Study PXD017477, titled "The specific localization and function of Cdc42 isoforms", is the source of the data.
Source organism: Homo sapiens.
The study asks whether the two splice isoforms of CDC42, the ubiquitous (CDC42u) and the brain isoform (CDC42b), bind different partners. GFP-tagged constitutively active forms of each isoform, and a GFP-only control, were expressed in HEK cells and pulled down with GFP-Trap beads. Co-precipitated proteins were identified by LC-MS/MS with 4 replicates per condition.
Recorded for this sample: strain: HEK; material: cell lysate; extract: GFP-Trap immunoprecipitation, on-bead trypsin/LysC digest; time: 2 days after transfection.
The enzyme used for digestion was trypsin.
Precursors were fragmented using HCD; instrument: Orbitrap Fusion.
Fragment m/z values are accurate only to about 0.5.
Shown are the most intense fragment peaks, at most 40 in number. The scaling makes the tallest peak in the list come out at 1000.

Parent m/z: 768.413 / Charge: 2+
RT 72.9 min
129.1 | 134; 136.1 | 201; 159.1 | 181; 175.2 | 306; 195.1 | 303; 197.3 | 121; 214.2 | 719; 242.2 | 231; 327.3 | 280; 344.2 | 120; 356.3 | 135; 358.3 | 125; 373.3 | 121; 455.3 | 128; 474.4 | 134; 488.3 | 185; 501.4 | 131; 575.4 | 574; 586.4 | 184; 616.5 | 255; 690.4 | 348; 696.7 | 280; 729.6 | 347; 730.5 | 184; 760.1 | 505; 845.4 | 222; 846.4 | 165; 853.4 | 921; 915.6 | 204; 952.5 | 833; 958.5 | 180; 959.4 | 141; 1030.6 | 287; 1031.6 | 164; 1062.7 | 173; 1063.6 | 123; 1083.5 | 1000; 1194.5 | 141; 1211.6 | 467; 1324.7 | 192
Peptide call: RAVMQVFTEWLR (confidence 90%)
Chemical formula: C70H110N20O17S
Explained intensity: 18%
Bond coverage: 5 of 11
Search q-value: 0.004
Identified fragments:
129.1,a1
159.1,imm W
175.2,y1
327.3,b3
474.4,y3
586.4,b5
690.4,y11++
915.6,b8-H2O
1062.7,b9
1063.6,b9 M+1